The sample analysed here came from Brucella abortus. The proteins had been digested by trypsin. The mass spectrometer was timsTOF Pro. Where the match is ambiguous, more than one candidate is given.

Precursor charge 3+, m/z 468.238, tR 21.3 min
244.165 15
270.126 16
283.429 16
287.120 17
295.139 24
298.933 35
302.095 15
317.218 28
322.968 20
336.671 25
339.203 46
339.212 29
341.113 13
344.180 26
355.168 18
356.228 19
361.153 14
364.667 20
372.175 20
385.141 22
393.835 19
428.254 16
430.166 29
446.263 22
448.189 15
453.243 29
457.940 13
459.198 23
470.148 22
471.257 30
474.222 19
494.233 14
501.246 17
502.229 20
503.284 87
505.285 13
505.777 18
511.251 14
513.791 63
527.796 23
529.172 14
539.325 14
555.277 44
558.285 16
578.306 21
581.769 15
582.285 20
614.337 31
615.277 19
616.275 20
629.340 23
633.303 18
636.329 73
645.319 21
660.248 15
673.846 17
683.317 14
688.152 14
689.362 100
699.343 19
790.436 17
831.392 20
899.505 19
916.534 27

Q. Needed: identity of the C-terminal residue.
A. Lysine [K].

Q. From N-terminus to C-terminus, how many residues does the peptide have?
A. The peptide is 13 residues long.

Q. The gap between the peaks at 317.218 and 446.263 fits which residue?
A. Observed 129.045, residue mass 129.043, matched to glutamate (E).

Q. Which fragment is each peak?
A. 317.218 -> y3+, 336.671 -> y6-NH3++, 341.113 -> b4-H2O+, 356.228 -> internal QKV, 428.254 -> y4-H2O+, 446.263 -> y4+, 470.148 -> b5-NH3+, 471.257 -> internal DQKV, 503.284 -> y5+, 513.791 -> y9-H2O++, 615.277 -> b6+, 636.329 -> y11-NH3++, 689.362 -> y6+, 899.505 -> y8-NH3+, 916.534 -> y8+

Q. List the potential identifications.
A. GGEDQKVWGEGIK (confidence 99%)

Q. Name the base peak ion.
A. m/z 689.362 corresponds to y6+, i.e. the last 6 residues (WGEGIK), charge 1+.

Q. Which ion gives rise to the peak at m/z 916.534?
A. m/z 916.534: y8+, the last 8 residues (KVWGEGIK), charge 1+.